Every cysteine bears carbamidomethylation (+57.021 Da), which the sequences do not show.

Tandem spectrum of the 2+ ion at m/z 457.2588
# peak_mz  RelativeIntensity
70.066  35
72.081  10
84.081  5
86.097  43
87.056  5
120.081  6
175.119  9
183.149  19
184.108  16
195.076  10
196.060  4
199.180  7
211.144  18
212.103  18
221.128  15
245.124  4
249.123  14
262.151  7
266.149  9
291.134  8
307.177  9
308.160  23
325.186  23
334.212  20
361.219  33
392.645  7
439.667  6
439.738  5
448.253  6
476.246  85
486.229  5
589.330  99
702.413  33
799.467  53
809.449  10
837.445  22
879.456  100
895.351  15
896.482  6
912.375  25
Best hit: NPLIDVSR
Estimated confidence: 99%
PTMs: none
Monoisotopic mass: 912.5029 Da
Error: +0.2 ppm
Intensity explained: 66%
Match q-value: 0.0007
Neutral mass: 912.503 Da
Specificity: one end was not made by the enzyme
Stretches of unproven order: none
Fragment matches:
y1 175.119
y2 262.151
y3 361.219
y4 476.246
y5 589.330
y6 702.413
y7 799.467
b2 212.103
b3 325.186
y2-NH3 245.124
b2-NH3 195.076
b3-H2O 307.177
b3-NH3 308.160
a1 87.056
a2 184.108
precursor-H2O(2+) 448.253
int(PL-CO) 183.149
int(PL) 211.144
immonium P 70.066
immonium V 72.081
immonium L/I 86.097

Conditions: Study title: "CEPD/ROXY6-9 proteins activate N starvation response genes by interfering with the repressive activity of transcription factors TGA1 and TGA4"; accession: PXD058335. Organism: Arabidopsis thaliana. Experimental condition: strain: Col-0; material: root; treatment: biotin 150 µM, 1 h; extract: streptavidin pull-down of biotinylated proteins. Protease: trypsin. The data come from Q Exactive HF. These are deconvoluted peaks, so an ion of higher charge, the precursor included, can appear at its 1+ m/z.